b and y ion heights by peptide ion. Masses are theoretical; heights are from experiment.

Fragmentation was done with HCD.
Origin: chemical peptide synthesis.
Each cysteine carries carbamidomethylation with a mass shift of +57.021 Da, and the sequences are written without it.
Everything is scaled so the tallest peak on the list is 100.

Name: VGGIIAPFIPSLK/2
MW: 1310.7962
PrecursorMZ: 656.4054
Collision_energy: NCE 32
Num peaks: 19
147.113 2 y1+
157.097 6 b2+
214.119 33 b3+
260.197 3 y2+
327.203 31 b4+
347.229 3 y3+
401.247 15 y7++
436.766 2 y8++
440.287 6 b5+
444.282 100 y4+
511.324 4 b6+
557.366 8 y5+
704.434 3 y6+
755.445 1 b8+
801.487 74 y7+
872.524 49 y8+
985.608 35 y9+
1155.714 2 y11+
1212.735 4 y12+

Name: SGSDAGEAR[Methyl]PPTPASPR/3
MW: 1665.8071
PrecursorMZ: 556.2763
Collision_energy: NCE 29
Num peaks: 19
145.061 11 b2+
175.119 2 y1+
232.093 5 b3+
264.150 3 y5++
347.120 6 b4+
411.727 4 y8++
418.157 4 b5+
496.785 4 y9++
527.294 6 y5+
532.304 31 y10++
596.825 13 y11++
625.336 100 y12++
660.855 55 y13++
718.368 34 y14++
725.394 1 y7+
761.884 19 y15++
790.395 5 y16++
822.447 5 y8+
845.375 1 b9+

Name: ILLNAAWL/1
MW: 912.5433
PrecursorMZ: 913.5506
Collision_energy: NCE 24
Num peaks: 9
227.175 8 b2+
318.181 9 y2+
340.259 5 b3+
454.302 11 b4+
525.340 40 b5+
574.298 10 y5+
596.377 100 b6+
687.382 15 y6+
782.456 84 b7+

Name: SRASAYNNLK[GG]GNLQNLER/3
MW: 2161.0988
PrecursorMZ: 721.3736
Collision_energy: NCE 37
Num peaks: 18
175.119 25 y1+
244.140 3 b2+
304.162 4 y2+
402.210 3 b4+
417.246 6 y3+
432.702 3 b8++
473.247 20 b5+
531.289 13 y4+
636.310 21 b6+
659.347 24 y5+
750.353 36 b7+
772.431 16 y6+
864.396 55 b8+
886.474 14 y7+
943.496 100 y8+
977.480 19 b9+
994.501 40 b17++
1185.633 27 y9+